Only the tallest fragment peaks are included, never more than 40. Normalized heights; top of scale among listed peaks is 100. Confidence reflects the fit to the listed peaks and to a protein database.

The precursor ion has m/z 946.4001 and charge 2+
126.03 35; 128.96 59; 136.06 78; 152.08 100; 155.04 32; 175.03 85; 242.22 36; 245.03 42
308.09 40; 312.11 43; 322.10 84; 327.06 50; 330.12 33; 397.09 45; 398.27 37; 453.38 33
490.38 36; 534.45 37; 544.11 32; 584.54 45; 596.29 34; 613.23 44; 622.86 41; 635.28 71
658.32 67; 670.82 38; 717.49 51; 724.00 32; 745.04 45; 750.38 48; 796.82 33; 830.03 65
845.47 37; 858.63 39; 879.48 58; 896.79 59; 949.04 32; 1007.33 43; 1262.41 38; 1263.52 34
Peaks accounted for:
| m/z | ion |
|---|---|
| 175.03 | y1 or a2 |
| 322.10 | y2 |
| 635.28 | y5 |
| 745.04 | y13 2+ |
| 750.38 | y6 |
| 845.47 | y16 2+ |
| 879.48 | y7 |
| 1007.33 | y8 |
Ranking: {"AMGSGGAGS[Phospho]EQEDTVLFR": 0.55, "AMGS[Phospho]GGAGSEQEDTVLFR": 0.40}
Localization is not certain.
From protein: Survival motor neuron protein (Smn1, P97801) | Residues: 2-19 | Taxon: Mus musculus | Neutral mass: 1890.786 Da

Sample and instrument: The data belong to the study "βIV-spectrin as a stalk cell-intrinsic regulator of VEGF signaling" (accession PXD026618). Organism of origin: Mus musculus. Sample conditions: material: endothelial cells; extract: phosphopeptide enrichment, Fe-NTA. Which instrument? Orbitrap Fusion Lumos. Fragment masses are of low resolution, good to about 0.5 m/z.